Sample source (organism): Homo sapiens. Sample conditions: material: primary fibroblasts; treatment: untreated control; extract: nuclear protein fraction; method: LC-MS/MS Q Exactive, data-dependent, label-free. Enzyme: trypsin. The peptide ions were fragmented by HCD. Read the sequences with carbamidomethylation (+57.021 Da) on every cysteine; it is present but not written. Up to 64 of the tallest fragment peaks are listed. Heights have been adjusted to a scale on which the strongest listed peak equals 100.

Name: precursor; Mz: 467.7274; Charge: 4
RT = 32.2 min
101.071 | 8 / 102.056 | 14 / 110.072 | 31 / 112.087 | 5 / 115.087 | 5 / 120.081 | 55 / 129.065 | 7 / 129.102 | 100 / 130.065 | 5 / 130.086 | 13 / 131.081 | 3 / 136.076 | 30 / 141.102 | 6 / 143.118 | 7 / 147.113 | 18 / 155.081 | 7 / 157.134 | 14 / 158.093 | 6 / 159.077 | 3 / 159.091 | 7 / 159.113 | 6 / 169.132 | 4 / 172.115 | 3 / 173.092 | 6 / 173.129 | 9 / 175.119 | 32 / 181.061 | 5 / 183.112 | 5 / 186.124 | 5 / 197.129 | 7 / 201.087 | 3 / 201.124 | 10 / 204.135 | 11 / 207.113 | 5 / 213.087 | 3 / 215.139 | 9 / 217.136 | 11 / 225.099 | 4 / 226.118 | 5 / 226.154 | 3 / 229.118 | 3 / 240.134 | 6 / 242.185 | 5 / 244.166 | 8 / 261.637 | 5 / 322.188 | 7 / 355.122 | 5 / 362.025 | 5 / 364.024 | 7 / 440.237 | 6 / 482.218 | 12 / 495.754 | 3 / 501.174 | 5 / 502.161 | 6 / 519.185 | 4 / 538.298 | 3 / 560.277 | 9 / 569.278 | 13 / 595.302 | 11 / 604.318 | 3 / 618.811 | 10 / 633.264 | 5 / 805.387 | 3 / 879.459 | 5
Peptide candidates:
1) QNEM[Oxidation]IVEEFKRDEGK | 90%
Modified residues: oxidation on M4 | Formula: C78H126N22O29S | Calculated monoisotopic mass: 1866.8782 Da | Precursor mass error: +1.2 ppm | Matched intensity: 47% | Bond coverage: 6 of 14 | Source protein: Uveal autoantigen with coiled-coil domains and ankyrin repeats (UACA, Q9BZF9) | Residues: 569-583 | Species: Homo sapiens | Observed mass: 1866.880 Da | Residues the ladder does not order: Q1-M4, F9-E13
Annotated peaks: 147.113 y1, 204.135 y2, 879.459 y7, 440.237 y7^2, 569.278 y9^2, 618.811 y10^2, 519.185 b4, 129.102 y1-H2O, 130.086 y1-NH3, 186.124 y2-H2O, 495.754 y8-H2O^2, 560.277 y9-H2O^2, 225.099 b2-H2O, 355.122 b3-NH3, 501.174 b4-H2O, 502.161 b4-NH3, 101.071 a1, 102.056 immonium E, 112.087 immonium R-NH3, 120.081 immonium F